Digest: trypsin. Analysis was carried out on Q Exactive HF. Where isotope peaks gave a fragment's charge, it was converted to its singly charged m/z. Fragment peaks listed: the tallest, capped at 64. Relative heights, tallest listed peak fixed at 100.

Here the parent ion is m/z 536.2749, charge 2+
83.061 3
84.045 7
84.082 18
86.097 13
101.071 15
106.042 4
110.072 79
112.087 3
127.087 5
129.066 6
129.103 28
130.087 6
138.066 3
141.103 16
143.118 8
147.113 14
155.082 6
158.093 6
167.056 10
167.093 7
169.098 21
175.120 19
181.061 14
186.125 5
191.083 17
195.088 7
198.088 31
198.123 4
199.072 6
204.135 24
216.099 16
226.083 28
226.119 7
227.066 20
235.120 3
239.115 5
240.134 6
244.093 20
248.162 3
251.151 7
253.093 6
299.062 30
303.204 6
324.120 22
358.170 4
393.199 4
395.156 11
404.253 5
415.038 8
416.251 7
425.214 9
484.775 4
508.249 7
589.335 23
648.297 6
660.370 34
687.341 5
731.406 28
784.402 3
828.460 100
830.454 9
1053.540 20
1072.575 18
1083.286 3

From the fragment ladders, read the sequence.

The precursor sits at m/z 536.2749 with charge 2+, so the neutral mass is 1070.535 Da.

The y ions, taken from the C-terminus, build up from water plus a proton (19.018):
y1 147.113: +128.095 = K
y2 204.135: +57.022 = G
y3 303.204: +99.069 = V
y4 404.253: +101.049 = T
y6 589.335: +185.082 = a gap, perhaps A + N, or G + Q
y7 660.370: +71.035 = A
y8 731.406: +71.036 = A
y9 828.460: +97.054 = P
Delta (MH+ - last y): 243.08 = a gap, perhaps D + Q, or E + N, or G + W

That gives <gap 243.08>PAA<gap 185.082>TVGK; these steps do not settle the rest.

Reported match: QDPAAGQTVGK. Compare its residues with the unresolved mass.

Gap 243.08 -> QD (243.086)
Gap 185.082 -> GQ (185.080)
The peptide's calculated mass is 1070.536 Da.

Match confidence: 99%
Marked peaks: 147.113 = y1 | 204.135 = y2 | 303.204 = y3 | 404.253 = y4 | 589.335 = y6 | 660.370 = y7 | 731.406 = y8 | 828.460 = y9 | 244.093 = b2 | 129.103 = y1-H2O | 130.087 = y1-NH3 | 186.125 = y2-H2O | 226.083 = b2-H2O | 227.066 = b2-NH3 | 324.120 = b3-NH3 | 395.156 = b4-NH3 | 101.071 = a1 | 216.099 = a2 | 129.066 = internal AG | 141.103 = internal PA-CO | 169.098 = internal PA | 240.134 = internal PAA | 358.170 = internal AGQT | 425.214 = internal PAAGQ | 84.045 = immonium Q-NH3 | 84.082 = immonium K-NH3